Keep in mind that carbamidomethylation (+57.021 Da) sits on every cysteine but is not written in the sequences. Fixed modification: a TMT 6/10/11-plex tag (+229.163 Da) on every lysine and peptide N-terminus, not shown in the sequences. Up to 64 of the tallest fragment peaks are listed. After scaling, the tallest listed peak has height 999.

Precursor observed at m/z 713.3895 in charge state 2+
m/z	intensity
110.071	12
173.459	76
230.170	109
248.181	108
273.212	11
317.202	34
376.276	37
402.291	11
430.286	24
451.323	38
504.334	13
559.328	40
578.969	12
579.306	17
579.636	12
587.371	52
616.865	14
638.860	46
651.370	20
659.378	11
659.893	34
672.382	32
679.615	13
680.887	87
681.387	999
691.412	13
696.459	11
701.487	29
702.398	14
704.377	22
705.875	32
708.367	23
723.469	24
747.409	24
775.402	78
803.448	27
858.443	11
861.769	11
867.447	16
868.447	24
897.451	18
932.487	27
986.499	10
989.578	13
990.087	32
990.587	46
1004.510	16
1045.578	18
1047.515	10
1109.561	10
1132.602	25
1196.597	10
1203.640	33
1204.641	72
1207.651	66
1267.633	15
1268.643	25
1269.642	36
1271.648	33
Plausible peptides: {"SLETDM[Oxidation]QK": "90%"}
PTMs: oxidation on M6; Precursor error: +4.0 ppm; Bonds covered: 6 of 7; Protein match: Fibrous sheath-interacting protein 2 (FSIP2, Q5CZC0); Organism: Homo sapiens
Peak annotations: 376.28 -> y1, 504.33 -> y2, 651.37 -> y3, 867.45 -> y5, 1109.56 -> y7, 317.20 -> b1, 430.29 -> b2, 559.33 -> b3, 775.40 -> b5, 587.37 -> y3-CH4SO, 702.40 -> y4-CH4SO, 803.45 -> y5-CH4SO, 932.49 -> y6-CH4SO, 1045.58 -> y7-CH4SO, 858.44 -> b6-CH4SO, 986.50 -> b7-CH4SO, 402.29 -> a2, 747.41 -> a5, 681.39 -> precursor-CH4SO++, 704.38 -> precursor-H2O++, 230.17 -> intact tag

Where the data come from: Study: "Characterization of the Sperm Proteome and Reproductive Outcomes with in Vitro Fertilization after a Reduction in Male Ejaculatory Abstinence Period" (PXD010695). The sample analysed here came from Homo sapiens. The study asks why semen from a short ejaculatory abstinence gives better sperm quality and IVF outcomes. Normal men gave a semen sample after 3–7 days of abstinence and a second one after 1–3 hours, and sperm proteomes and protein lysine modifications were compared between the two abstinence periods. Recorded for this sample: material: sperm from semen; clinical group: normal. The sample was digested using trypsin. Recorded with HCD fragmentation (instrument: Orbitrap Fusion).